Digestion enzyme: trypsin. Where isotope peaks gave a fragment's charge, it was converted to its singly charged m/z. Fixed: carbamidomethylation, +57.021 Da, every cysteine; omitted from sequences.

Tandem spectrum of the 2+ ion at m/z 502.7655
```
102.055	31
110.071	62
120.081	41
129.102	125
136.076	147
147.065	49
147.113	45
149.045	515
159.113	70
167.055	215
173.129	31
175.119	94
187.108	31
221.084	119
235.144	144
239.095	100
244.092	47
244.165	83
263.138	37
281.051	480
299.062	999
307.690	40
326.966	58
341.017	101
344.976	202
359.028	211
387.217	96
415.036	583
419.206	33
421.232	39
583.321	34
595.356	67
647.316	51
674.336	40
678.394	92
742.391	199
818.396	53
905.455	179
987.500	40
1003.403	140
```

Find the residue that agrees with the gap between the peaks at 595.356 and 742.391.
Peak-to-peak difference 147.035; matches methionine (M) with oxidation, residue mass 147.035.

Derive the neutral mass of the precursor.
Applying (m/z − 1.00728) × 2 yields 1003.516 Da.

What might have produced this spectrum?
#1 VYM[Oxidation]LTHPK | 99%

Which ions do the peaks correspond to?
110.071 [immonium H], 129.102 [y1-H2O], 136.076 [immonium Y], 147.113 [y1], 235.144 [a2], 244.165 [y2], 263.138 [b2], 595.356 [y5], 678.394 [y6-CH4SO], 742.391 [y6], 905.455 [y7]

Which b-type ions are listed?
b2.

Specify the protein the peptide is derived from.
tRNA (guanine(26)-N(2))-dimethyltransferase (LOC104248195, A0A1U7YF24, Nicotiana sylvestris), residues 204 to 211 (shared; other genes: 4).

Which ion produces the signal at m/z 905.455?
The ion at m/z 905.455 is y7, corresponding to the last 7 residues (YMLTHPK), charge 1+.

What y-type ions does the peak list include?
y1, y2, y5, y6 and y7.